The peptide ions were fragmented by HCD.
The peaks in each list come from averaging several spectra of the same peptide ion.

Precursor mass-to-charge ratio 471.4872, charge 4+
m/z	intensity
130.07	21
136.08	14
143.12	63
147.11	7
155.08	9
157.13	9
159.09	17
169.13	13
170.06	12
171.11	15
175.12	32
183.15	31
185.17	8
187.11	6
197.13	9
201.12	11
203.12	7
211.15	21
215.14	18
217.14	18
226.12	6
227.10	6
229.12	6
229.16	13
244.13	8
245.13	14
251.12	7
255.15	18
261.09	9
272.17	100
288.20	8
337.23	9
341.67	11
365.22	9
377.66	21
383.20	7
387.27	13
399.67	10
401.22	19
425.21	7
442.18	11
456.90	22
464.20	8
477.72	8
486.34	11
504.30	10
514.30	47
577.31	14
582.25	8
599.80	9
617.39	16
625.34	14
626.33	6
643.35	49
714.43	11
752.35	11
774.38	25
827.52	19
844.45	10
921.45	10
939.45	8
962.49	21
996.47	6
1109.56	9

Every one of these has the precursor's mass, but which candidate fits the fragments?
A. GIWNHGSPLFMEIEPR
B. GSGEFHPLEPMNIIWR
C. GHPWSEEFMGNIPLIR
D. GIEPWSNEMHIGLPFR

Answer: A
How many b and y ions match? 12 for A, 2 for B, 2 for C and 2 for D.

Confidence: 0.99
Annotated peaks:
* 143.12 = a2
* 159.09 = immonium W
* 171.11 = b2
* 175.12 = y1
* 183.15 = int PL-CO
* 211.15 = int PL
* 227.10 = int EP
* 255.15 = y2-NH3
* 261.09 = int ME
* 272.17 = y2
* 383.20 = y3-H2O
* 401.22 = y3
* 425.21 = b8²⁺
* 514.30 = y4
* 625.34 = y5-H2O
* 643.35 = y5
* 752.35 = b7
* 774.38 = y6
* 921.45 = y7
* 962.49 = b9
* 1109.56 = b10